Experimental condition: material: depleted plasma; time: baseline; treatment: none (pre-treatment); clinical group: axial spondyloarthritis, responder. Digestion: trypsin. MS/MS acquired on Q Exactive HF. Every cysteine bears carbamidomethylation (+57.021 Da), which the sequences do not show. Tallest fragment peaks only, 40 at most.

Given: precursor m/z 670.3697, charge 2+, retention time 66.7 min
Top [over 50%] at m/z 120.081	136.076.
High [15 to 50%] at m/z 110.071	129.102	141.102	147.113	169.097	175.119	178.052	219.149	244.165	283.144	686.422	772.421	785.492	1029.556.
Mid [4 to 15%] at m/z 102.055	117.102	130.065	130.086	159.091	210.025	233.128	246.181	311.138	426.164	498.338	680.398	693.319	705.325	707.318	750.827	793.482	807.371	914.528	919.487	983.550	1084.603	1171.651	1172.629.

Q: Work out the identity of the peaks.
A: 129.102 [y1-H2O] | 130.086 [y1-NH3] | 136.076 [immonium Y] | 141.102 [a2] | 147.113 [y1] | 159.091 [immonium W] | 169.097 [b2] | 246.181 [y2] | 680.398 [y6] | 793.482 [y7] | 983.550 [y8] | 1084.603 [y9]

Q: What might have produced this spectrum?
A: APSTW(+3.99)LTAYVVK
Estimated confidence: 0.90

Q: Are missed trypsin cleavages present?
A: Zero missed sites.

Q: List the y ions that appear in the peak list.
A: y1, y2, y6, y7, y8 and y9.